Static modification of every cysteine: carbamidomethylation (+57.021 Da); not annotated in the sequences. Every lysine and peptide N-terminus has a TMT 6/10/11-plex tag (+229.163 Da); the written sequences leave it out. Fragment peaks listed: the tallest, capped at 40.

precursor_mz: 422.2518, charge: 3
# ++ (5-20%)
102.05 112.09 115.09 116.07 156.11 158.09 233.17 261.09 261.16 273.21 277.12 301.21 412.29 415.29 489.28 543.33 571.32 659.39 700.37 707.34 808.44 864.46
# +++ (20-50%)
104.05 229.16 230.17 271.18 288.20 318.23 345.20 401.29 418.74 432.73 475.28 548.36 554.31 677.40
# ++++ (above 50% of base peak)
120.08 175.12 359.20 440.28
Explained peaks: imm. E at 102.05, imm. M at 104.05, imm. R-NH3 at 112.09, imm. F at 120.08, y1-NH3 at 158.09, y1 at 175.12, b2^2 at 229.16, whole tag at 230.17, internal-FI-CO at 233.17, internal-ME at 261.09, internal-FI at 261.16, y2-NH3 at 271.18, a1 at 273.21, internal-EF at 277.12, y2 at 288.20, b1 at 301.21, b4^2 at 359.20, y3 at 401.29, b5^2 at 432.73, b2-NH3 at 440.28, b6^2 at 489.28, y4 at 548.36, b3-NH3 at 571.32, y5-H2O at 659.39, y5 at 677.40, b4-NH3 at 700.37, y6 at 808.44, b5 at 864.46
Possible peptides:
1. ARMEFILR (confidence 0.99)
Mods: only the fixed ones; Elemental formula: C54[13C]4H98N15[15N]O13S; Calculated mass: 1263.7325 Da; Intensity explained: 77%; Cleavages seen: 7 of 7; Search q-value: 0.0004; Species: Mus musculus; Precursor neutral mass: 1263.734 Da

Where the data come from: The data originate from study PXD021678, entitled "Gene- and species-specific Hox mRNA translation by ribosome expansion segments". Organism(s): Mus musculus. Sample conditions: strain: C3H/10T1/2; material: cell lysate; extract: 4xS1m aptamer RNA pulldown, RNase A eluate. The protease here was trypsin. MS instrument: LTQ Orbitrap Elite | fragmentation: HCD.